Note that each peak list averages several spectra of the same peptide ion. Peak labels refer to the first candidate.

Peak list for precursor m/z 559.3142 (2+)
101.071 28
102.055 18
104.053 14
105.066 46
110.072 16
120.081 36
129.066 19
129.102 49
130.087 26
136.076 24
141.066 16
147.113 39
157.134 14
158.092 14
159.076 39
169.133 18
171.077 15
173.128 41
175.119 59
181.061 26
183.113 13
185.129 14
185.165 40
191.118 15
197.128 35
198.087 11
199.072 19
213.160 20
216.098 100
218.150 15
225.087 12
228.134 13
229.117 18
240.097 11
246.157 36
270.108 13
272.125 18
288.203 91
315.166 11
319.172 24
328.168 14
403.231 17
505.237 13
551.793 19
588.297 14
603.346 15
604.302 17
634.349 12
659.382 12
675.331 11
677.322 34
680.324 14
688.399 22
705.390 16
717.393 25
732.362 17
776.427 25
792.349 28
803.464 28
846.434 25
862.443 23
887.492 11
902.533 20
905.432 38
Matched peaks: 147.113 is y1 | 603.346 is y5 | 803.464 is y7 | 902.533 is y8 | 216.098 is b2 | 315.166 is b3 | 129.102 is y1-H2O | 130.087 is y1-NH3 | 198.087 is b2-H2O | 199.072 is b2-NH3 | 101.071 is Q immonium
Peptide matches:
  SQVSLSQQLK: 90%
Formula: C47H84N14O17
Intensity explained: 22%
Bonds covered: 4 of 9

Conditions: Source species: Escherichia coli. Fragmentation was carried out by HCD.